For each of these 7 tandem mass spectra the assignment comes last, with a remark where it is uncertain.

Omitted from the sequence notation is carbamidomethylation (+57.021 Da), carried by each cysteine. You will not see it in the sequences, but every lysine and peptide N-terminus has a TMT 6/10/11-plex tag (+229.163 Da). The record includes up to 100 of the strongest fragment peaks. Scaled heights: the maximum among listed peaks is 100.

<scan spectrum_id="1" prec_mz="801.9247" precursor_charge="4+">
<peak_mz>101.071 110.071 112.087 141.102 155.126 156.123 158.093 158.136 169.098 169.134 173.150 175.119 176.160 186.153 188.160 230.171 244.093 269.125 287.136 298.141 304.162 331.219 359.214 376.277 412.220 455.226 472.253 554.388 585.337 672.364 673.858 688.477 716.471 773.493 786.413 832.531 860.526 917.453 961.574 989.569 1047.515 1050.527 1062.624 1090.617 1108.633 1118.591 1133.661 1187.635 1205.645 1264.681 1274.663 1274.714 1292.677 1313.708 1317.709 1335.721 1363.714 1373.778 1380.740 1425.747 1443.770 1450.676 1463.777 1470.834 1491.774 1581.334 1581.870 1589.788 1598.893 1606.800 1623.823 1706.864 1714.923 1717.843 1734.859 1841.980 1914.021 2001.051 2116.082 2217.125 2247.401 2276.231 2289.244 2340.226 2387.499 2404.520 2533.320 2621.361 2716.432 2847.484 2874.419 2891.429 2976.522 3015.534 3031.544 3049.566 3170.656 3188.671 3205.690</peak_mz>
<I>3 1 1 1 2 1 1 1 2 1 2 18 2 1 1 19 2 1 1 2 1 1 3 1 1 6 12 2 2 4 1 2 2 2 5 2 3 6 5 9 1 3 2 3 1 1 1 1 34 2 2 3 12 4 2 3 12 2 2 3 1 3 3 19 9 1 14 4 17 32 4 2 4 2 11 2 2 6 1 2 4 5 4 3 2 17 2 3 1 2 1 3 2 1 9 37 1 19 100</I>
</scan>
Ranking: {"EKGSETDSAQDQPVKMNSLPAER": 0.99}
Fragment ions: Q immonium = 101.071; R-NH3 immonium = 112.087; int PA-CO = 141.102; y1-NH3 = 158.093; int PA = 169.098; y1 = 175.119; cleaved tag = 230.171; int QD = 244.093; y2-NH3 = 287.136; int PAE = 298.141; y2 = 304.162; a1 = 331.219; b1 = 359.214; int NSLP = 412.220; y4-NH3 = 455.226; y4 = 472.253; int PVK = 554.388; y5 = 585.337; y6 = 672.364; a2 = 688.477; b2 = 716.471; b3 = 773.493; y7 = 786.413; a4 = 832.531; b4 = 860.526; y8 = 917.453; a5 = 961.574; b5 = 989.569; a6 = 1062.624; b6 = 1090.617; b7-H2O = 1187.635; b7 = 1205.645; a8 = 1264.681; b8-H2O = 1274.663; y9 = 1274.714; b8 = 1292.677; a9 = 1335.721; b9 = 1363.714; y10 = 1373.778; a10 = 1463.777; y11 = 1470.834; b10 = 1491.774; y12-NH3 = 1581.870; b11-NH3 = 1589.788; y12 = 1598.893; b11 = 1606.800; a12 = 1706.864; b12-NH3 = 1717.843; b12 = 1734.859; y14 = 1841.980; b17 = 2533.320; b19-NH3 = 2716.432

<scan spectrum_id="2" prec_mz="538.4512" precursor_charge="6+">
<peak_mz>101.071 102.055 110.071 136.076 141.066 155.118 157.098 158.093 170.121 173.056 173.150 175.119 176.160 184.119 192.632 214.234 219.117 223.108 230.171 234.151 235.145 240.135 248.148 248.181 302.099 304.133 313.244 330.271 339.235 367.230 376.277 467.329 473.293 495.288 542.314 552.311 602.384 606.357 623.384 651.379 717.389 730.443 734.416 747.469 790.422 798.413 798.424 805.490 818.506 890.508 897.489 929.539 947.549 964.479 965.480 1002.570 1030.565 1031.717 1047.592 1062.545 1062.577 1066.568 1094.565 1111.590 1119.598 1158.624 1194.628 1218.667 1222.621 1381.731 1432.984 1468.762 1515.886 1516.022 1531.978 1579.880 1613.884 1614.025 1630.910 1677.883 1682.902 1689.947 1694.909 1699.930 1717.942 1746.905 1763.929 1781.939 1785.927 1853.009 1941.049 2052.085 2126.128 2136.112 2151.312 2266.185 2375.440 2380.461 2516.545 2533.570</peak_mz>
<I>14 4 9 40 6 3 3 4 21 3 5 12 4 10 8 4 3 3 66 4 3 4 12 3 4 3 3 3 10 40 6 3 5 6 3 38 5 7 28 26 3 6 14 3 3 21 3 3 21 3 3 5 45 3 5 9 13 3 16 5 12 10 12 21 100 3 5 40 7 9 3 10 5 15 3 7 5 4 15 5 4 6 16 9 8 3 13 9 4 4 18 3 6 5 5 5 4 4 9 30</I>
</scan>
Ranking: unknown

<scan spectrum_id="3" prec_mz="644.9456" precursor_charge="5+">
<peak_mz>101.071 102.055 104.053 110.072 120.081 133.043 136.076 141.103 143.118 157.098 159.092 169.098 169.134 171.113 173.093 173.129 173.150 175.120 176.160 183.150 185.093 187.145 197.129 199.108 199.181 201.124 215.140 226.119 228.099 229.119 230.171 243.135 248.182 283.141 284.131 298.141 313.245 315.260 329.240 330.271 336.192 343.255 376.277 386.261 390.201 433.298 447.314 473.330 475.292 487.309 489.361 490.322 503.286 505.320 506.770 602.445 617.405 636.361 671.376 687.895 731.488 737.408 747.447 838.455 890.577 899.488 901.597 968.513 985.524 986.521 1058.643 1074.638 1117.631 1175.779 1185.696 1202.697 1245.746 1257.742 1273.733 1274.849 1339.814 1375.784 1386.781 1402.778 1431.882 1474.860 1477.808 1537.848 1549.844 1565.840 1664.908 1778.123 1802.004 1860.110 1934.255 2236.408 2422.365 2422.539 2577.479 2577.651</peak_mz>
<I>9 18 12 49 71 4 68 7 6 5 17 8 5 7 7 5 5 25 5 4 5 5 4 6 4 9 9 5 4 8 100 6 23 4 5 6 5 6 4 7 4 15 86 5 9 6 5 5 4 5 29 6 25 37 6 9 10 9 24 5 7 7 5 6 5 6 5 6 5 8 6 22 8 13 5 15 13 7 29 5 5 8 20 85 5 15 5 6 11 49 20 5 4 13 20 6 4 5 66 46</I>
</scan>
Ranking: no reliable match

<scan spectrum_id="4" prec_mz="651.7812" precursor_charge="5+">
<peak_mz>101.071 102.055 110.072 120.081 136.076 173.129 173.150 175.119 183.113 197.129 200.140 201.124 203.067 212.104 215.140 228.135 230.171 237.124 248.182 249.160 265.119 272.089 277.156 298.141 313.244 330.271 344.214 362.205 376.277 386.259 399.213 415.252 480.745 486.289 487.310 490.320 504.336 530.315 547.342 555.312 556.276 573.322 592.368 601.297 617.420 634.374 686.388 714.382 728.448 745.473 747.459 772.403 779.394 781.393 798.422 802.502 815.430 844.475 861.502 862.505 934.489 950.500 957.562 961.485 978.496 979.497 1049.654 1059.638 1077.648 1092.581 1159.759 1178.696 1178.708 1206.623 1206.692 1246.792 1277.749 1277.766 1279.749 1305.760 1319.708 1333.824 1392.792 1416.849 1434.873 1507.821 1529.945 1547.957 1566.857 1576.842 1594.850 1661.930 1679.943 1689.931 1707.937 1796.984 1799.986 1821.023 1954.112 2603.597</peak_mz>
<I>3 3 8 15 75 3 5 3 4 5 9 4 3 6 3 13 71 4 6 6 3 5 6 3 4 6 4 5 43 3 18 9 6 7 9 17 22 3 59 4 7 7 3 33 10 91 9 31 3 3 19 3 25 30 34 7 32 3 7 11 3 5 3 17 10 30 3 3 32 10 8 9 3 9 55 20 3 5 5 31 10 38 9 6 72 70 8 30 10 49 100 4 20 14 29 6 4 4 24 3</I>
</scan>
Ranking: {"NAASFKEVSDSLLTSSKGQLQK": 0.99}
Fragment ions: Q immonium = 101.071; E immonium = 102.055; F immonium = 120.081; int SL-CO = 173.129; int SL-H2O = 183.113; int LT-H2O = 197.129; int SL = 201.124; int SD = 203.067; int LT = 215.140; cleaved tag = 230.171; b1 = 344.214; y1 = 376.277; b2 = 415.252; b3 = 486.289; y2-NH3 = 487.310; y2 = 504.336; b4-H2O = 555.312; b4 = 573.322; int SFK = 592.368; y3 = 617.420; int FKE = 634.374; y4-NH3 = 728.448; y4 = 745.473; y5 = 802.502; a6 = 1049.654; b6-H2O = 1059.638; b6 = 1077.648; y6 = 1159.759; a7 = 1178.696; b7 = 1206.692; y7 = 1246.792; a8 = 1277.766; b8 = 1305.760; y8 = 1333.824; b9 = 1392.792; y9-H2O = 1416.849; y9 = 1434.873; b10 = 1507.821; y10-H2O = 1529.945; y10 = 1547.957; a11 = 1566.857; b11-H2O = 1576.842; b11 = 1594.850; a12 = 1679.943; b12-H2O = 1689.931; b12 = 1707.937; b13 = 1821.023

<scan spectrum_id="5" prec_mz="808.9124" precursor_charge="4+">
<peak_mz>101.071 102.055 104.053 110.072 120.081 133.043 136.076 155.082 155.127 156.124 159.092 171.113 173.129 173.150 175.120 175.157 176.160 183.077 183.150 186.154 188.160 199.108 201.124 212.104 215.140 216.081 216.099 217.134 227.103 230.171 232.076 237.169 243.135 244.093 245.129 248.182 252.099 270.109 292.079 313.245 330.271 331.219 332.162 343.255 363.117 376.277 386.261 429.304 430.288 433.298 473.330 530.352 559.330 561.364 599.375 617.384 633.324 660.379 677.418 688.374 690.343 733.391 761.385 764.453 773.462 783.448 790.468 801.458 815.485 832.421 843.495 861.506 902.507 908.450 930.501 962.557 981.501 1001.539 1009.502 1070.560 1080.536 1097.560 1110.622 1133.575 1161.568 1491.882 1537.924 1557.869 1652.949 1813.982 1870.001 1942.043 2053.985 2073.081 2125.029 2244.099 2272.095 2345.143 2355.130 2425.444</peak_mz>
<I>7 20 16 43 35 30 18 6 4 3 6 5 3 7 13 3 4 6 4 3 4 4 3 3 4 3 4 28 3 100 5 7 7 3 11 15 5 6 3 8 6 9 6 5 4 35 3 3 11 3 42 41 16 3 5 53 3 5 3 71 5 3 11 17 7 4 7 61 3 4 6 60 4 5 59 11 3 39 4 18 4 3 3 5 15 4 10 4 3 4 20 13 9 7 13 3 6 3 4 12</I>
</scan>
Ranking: {"TVEEIEACMAGCDKAFTPFSGPK": 0.99}
Fragment ions: E immonium = 102.055; M immonium = 104.053; F immonium = 120.081; C(cam) immonium = 133.043; int GP = 155.082; int TP-CO = 171.113; int TP = 199.108; int EI-CO = 215.140; int PF-CO = 217.134; cleaved tag = 230.171; int AC = 232.076; y2++ = 237.169; int EI = 243.135; int PF = 245.129; int CM = 292.079; b1 = 331.219; int PFS = 332.162; int ACM = 363.117; y1 = 376.277; int KA = 429.304; b2 = 430.288; y2 = 473.330; y3 = 530.352; b3 = 559.330; y4-H2O = 599.375; y4 = 617.384; int CDK = 633.324; a4 = 660.379; int KAFT = 677.418; b4 = 688.374; int GCDK = 690.343; y5 = 764.453; a5 = 773.462; b5-H2O = 783.448; b5 = 801.458; y6-H2O = 843.495; y6 = 861.506; a6 = 902.507; b6 = 930.501; y7 = 962.557; b7 = 1001.539; a8 = 1133.575; b8 = 1161.568; y10 = 1537.924; y11 = 1652.949; y13 = 1870.001; b17-NH3 = 2355.130

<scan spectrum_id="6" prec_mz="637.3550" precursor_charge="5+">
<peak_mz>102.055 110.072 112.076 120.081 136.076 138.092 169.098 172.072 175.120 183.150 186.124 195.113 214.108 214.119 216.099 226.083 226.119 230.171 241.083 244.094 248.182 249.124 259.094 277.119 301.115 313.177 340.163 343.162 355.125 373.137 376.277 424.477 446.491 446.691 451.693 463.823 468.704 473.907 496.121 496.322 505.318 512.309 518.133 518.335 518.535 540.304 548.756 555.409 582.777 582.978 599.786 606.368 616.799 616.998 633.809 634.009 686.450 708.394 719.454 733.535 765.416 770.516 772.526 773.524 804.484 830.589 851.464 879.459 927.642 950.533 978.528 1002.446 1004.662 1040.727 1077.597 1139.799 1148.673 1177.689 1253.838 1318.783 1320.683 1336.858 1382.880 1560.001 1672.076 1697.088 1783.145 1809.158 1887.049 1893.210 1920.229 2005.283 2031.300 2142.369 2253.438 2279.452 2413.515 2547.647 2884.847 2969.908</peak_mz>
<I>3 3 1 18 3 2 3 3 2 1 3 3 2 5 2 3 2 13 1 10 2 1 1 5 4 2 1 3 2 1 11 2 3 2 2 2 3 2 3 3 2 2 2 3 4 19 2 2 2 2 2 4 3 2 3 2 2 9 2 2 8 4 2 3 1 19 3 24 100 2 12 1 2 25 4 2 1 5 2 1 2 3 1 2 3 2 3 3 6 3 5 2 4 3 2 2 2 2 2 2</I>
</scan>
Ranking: {"YFPAGNVVNEGFFEENVLPPKK": 0.99}
Fragment ions: E immonium = 102.055; F immonium = 120.081; Y immonium = 136.076; int PA = 169.098; int GN = 172.072; int NV-CO = 186.124; int PP = 195.113; int NV = 214.119; int NE-CO = 216.099; int NE-H2O = 226.083; int PAG = 226.119; cleaved tag = 230.171; int EE-H2O = 241.083; int NE = 244.094; int FE-CO = 249.124; int EE = 259.094; int FE = 277.119; int NEG = 301.115; int PAGN = 340.163; int VNE = 343.162; int EEN-H2O = 355.125; int EEN = 373.137; y1 = 376.277; a2 = 512.309; b2 = 540.304; b4 = 708.394; y2 = 733.535; b5 = 765.416; y3 = 830.589; a6 = 851.464; b6 = 879.459; y4 = 927.642; a7 = 950.533; b7 = 978.528; y5 = 1040.727; b8 = 1077.597; y6 = 1139.799; y7 = 1253.838; b10 = 1320.683; y8 = 1382.880

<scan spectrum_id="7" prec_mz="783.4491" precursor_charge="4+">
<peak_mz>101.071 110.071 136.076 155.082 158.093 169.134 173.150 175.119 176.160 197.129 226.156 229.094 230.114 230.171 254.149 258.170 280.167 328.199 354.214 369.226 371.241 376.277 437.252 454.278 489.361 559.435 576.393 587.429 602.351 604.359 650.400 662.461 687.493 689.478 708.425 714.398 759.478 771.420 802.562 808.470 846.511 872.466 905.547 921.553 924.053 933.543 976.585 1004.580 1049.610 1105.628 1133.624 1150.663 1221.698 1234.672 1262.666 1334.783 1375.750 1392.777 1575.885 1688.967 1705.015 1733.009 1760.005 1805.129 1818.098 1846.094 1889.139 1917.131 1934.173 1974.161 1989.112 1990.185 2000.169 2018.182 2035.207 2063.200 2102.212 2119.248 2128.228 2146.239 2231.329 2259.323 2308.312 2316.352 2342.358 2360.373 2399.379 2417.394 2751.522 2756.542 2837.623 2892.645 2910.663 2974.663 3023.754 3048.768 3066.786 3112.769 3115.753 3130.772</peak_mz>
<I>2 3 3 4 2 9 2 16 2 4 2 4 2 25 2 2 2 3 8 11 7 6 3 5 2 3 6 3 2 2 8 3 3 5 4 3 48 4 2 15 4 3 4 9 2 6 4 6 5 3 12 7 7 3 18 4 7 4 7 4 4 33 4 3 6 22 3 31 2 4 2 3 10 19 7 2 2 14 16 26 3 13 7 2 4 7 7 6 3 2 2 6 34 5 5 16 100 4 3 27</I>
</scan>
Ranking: {"KGDSSAEELKLATQLTGPVM[+15.9949]PVR": 0.99}
Fragment ions: Q immonium = 101.071; int GP = 155.082; y1-NH3 = 158.093; int PV-CO = 169.134; y1 = 175.119; int PV = 197.129; int TQ = 230.114; cleaved tag = 230.171; int GPV = 254.149; y3-NH3 = 354.214; y3 = 371.241; y4-CH4SO = 454.278; a1 = 559.435; b1 = 587.429; y6-CH4SO = 650.400; y6 = 714.398; b3 = 759.478; y7 = 771.420; y8-CH4SO = 808.470; b4 = 846.511; y8 = 872.466; a5 = 905.547; y9-CH4SO = 921.553; b5 = 933.543; a6 = 976.585; b6 = 1004.580; y10-CH4SO = 1049.610; a7 = 1105.628; b7 = 1133.624; y11-CH4SO = 1150.663; y12-CH4SO = 1221.698; a8 = 1234.672; b8 = 1262.666; y13-CH4SO = 1334.783; b9 = 1375.750; a10 = 1705.015; b10 = 1733.009; y15-CH4SO = 1805.129; a11 = 1818.098; b11 = 1846.094; a12 = 1889.139; b12 = 1917.131; y16-CH4SO = 1934.173; a13 = 1990.185; b13-H2O = 2000.169; b13 = 2018.182; y17-CH4SO = 2063.200; b14-H2O = 2128.228; b14 = 2146.239; a15 = 2231.329; b15 = 2259.323; y20-CH4SO = 2308.312; b16-H2O = 2342.358; b16 = 2360.373; b17-H2O = 2399.379; b17 = 2417.394; prec = 3130.772

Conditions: The specimen is from Homo sapiens. The proteins had been digested by trypsin. The measurements were made on Q Exactive HF-X. Peaks come from MaxQuant's processed lists, in which most multiply charged fragments are given as 1+.